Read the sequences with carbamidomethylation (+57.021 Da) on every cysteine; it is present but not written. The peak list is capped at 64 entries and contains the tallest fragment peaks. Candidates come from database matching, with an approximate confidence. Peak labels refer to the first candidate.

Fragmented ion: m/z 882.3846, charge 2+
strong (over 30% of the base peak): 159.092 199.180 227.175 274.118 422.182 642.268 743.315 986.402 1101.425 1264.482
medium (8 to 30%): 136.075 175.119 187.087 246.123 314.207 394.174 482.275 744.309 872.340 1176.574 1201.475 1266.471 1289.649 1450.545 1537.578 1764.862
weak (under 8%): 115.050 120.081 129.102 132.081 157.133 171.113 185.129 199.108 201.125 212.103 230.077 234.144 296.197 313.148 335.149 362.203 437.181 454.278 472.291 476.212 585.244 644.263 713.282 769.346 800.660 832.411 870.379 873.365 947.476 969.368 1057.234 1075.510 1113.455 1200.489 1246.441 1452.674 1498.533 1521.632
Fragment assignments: Y immonium = 136.075 | W immonium = 159.092 | y1 = 175.119 | a2 = 199.180 | internal IS = 201.125 | b2 = 227.175 | internal DN = 230.077 | internal SW-CO = 246.123 | internal SW = 274.118 | b3-H2O = 296.197 | b3 = 314.207 | y2 = 335.149 | y3 = 422.182 | internal SWY = 437.181 | b4-H2O = 482.275 | y4 = 585.244 | y5 = 642.268 | y6 = 743.315 | y8-NH3 = 969.368 | y8 = 986.402 | y9 = 1101.425 | y10 = 1264.482 | y12 = 1537.578
First choice: LISWYDNETGYSCR
Certainty: high, 99%
Modified residues: only the fixed ones | Mass error: -4.2 ppm | Matched intensity: 71% | Source protein: Glyceraldehyde-3-phosphate dehydrogenase (Gapdh3, Q7JY07) | Taxon: Drosophila melanogaster | Residues the ladder does not order: N7-E8
Looks chimeric with: TPNYLTQEDILDNTK, 2+, precursor 882.94. Ions: b2 = 199.108 | b3 = 313.148 | y3 = 362.203 | b4 = 476.212 | y10 = 1176.574 | y11 = 1289.649

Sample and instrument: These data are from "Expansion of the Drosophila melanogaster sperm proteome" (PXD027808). The sample material stems from Drosophila melanogaster. Experimental condition: strain: w1118; material: sperm from seminal vesicles; time: 7 days old; medium: cornmeal medium. The sample was digested using trypsin. Data were collected on Q Exactive.